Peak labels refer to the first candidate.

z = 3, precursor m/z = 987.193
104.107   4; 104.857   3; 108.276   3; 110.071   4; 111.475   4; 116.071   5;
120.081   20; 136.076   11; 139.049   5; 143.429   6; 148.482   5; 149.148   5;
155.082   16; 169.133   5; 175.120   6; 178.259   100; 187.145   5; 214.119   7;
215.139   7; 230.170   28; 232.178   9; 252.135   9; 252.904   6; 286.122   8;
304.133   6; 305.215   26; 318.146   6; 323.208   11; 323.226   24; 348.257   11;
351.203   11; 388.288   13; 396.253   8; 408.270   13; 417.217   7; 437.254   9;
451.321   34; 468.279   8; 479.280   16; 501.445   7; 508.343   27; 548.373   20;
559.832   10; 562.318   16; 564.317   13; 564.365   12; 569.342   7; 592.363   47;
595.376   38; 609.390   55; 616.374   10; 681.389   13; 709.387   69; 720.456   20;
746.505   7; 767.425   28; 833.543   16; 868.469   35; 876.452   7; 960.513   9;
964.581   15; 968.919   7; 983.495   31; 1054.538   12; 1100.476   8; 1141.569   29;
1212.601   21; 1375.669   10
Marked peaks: 451.32 [y1 +K[TMTpro]] | 508.34 [y2 +G] | 595.38 [y3 +S] | 767.43 [y5 +GD] | 868.47 [y6 +T] | 983.50 [y7 +D] | 1054.54 [y8 +A] | 1141.57 [y9 +S] | 1212.60 [y10 +A] | 1375.67 [y11 +Y] | 720.46 [b4] | 833.54 [b5 +L] | 964.58 [b6 +M] | 408.27 [b5-H2O 2+] | 559.83 [b8-H2O 2+] | 616.37 [b9-H2O 2+] | 286.12 [internal MAT-H2O] | 304.13 [internal MAT] | 417.22 [internal LMAT] | 120.08 [imm. F] | 136.08 [imm. Y] | 305.22 [cleaved tag]
Candidates, best first:
1. SSLK[TMTpro]LMATLFSTYASADTGDSGK[TMTpro] (confident, 99%)
Modifications: a TMTpro tag on K4 and a TMTpro tag on K23; Chemical formula: C117[13C]14H213N27[15N]4O43S; Monoisotopic mass: 2958.5505 Da; Bond coverage: 13 of 22; Protein match: Myosin-6 (Myh6, Q02566); Organism: Mus musculus; Residues the ladder does not order: S1-K4, A7-T12, G19-D20

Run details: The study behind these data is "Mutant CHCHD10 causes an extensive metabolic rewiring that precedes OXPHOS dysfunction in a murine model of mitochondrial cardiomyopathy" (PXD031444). This one is from Mus musculus. Conditions of this sample: material: heart. Enzyme: trypsin. The fragmentation method was HCD, and the measurements were made on Orbitrap Fusion Lumos.